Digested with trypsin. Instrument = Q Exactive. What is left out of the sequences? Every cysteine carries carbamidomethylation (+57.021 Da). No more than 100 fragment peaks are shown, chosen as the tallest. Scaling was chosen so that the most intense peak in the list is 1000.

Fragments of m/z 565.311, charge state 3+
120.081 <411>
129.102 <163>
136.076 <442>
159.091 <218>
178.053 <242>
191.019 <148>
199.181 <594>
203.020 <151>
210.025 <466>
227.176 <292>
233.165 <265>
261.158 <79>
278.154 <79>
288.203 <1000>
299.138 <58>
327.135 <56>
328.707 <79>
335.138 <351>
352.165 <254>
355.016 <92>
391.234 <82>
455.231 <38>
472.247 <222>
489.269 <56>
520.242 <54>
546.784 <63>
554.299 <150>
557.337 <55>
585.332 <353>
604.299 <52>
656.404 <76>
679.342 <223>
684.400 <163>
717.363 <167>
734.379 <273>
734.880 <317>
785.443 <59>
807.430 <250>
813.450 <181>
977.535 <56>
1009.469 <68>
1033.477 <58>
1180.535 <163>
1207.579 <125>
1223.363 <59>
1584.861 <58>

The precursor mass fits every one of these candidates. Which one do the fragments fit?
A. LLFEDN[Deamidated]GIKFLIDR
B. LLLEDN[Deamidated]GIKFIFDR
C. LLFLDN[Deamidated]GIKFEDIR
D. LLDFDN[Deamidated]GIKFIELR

Option C. A count of matched b and y ions gives 2 for A, 2 for B, 10 for C and 5 for D.

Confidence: 99%
Identified fragments: [(288.203, "y2"), (199.181, "a2"), (120.081, "immonium F"), (734.880, "y12++ iso1"), (227.176, "b2"), (734.379, "y12++"), (807.430, "y6"), (679.342, "y5"), (1207.579, "y10"), (546.784, "y9++"), (977.535, "y8"), (489.269, "y8++"), (520.242, "int KFED"), (604.299, "y10++")]